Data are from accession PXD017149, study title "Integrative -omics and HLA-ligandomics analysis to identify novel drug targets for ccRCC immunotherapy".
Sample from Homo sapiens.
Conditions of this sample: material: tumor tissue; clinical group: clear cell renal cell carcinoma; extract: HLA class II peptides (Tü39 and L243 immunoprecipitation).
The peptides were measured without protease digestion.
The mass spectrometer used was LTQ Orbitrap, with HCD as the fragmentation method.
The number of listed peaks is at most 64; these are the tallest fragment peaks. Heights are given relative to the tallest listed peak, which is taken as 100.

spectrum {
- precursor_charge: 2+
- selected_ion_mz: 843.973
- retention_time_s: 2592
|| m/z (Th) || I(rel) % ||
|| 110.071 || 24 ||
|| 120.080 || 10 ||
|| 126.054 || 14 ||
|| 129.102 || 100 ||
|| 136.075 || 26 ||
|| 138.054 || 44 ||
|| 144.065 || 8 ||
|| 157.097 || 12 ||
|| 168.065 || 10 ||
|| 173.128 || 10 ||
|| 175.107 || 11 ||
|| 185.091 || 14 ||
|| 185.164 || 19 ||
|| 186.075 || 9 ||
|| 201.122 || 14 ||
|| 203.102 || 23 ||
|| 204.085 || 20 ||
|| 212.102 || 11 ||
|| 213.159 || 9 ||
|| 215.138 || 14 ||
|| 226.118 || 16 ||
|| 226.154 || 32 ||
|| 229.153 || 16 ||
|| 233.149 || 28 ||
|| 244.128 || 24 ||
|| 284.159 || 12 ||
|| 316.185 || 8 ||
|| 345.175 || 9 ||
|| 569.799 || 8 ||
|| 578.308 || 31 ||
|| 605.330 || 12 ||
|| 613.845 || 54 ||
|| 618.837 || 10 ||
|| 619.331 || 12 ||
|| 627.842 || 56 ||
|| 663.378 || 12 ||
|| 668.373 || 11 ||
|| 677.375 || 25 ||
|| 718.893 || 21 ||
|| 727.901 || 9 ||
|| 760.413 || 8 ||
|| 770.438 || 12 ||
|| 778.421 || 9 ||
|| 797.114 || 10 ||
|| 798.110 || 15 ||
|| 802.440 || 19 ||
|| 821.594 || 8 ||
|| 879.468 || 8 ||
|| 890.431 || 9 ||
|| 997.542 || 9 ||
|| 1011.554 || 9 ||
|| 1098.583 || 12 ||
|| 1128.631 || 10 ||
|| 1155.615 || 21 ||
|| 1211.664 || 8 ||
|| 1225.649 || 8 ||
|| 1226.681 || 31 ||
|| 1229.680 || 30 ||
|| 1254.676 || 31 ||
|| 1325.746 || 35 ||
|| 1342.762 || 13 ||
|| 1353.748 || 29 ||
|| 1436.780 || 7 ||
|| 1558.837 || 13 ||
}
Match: KDTLTSRPAQGVVTTL - confident, 99%
Elemental formula: C72H127N21O25
Cleavages seen: 12 of 15
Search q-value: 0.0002
Protein: Fibronectin (FN1, P02751)
Position in protein: 1887-1902
Protein's organism: Homo sapiens
Order not fixed by the main ion series: S6-R7, P8-Q10
Fragment ions:
m/z 233.149: y2
m/z 1128.631: y11
m/z 1229.680: y12
m/z 1342.762: y13
m/z 1558.837: y15
m/z 244.128: b2
m/z 345.175: b3
m/z 802.440: b7
m/z 1098.583: b10
m/z 1155.615: b11
m/z 578.308: b11++
m/z 1254.676: b12
m/z 627.842: b12++
m/z 1353.748: b13
m/z 677.375: b13++
m/z 727.901: b14++
m/z 778.421: b15++
m/z 215.138: y2-H2O
m/z 316.185: y3-H2O
m/z 770.438: y8-H2O
m/z 1211.664: y12-H2O
m/z 1325.746: y13-NH3
m/z 663.378: y13-NH3++
m/z 226.118: b2-H2O
m/z 569.799: b11-NH3++
m/z 618.837: b12-H2O++
m/z 619.331: b12-NH3++
m/z 668.373: b13-H2O++
m/z 1436.780: b14-H2O
m/z 718.893: b14-H2O++
m/z 1226.681: a12
m/z 129.102: internal-GV-CO
m/z 157.097: internal-GV
m/z 173.128: internal-VT-CO
m/z 175.107: internal-TT-CO
m/z 185.091: internal-TT-H2O
m/z 201.122: internal-VT
m/z 203.102: internal-TT